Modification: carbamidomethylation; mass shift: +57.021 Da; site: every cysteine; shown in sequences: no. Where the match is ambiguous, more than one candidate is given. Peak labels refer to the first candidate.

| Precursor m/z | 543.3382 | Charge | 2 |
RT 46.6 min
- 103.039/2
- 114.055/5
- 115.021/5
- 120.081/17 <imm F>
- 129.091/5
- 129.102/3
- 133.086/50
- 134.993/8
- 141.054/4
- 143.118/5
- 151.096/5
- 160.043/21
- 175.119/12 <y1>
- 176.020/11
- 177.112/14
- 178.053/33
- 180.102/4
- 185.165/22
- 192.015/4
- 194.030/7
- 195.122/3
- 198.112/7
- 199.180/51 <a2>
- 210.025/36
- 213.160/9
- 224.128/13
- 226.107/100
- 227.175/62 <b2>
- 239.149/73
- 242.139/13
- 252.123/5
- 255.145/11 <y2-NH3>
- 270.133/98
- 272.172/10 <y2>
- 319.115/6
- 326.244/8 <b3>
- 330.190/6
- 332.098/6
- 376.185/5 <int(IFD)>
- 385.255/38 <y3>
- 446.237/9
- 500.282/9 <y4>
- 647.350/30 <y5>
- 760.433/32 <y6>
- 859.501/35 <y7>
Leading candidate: LLVIFDLPR (prob. 0.99)
Modified residues: none; Monoisotopic mass: 1084.6645 Da; Mass error: -2.4 ppm; Intensity explained: 35%; Cleavages seen: 7 of 8; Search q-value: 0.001; Precursor neutral mass: 1084.662 Da; Order taken from the database: none

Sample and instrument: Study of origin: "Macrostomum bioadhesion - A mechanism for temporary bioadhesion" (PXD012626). The analysed material came from Macrostomum lignano. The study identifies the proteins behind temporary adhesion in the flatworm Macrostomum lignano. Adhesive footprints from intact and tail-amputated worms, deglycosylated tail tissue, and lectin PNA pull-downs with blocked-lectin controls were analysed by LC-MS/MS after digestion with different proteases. The sample was digested using trypsin. Acquisition: HCD on Q Exactive.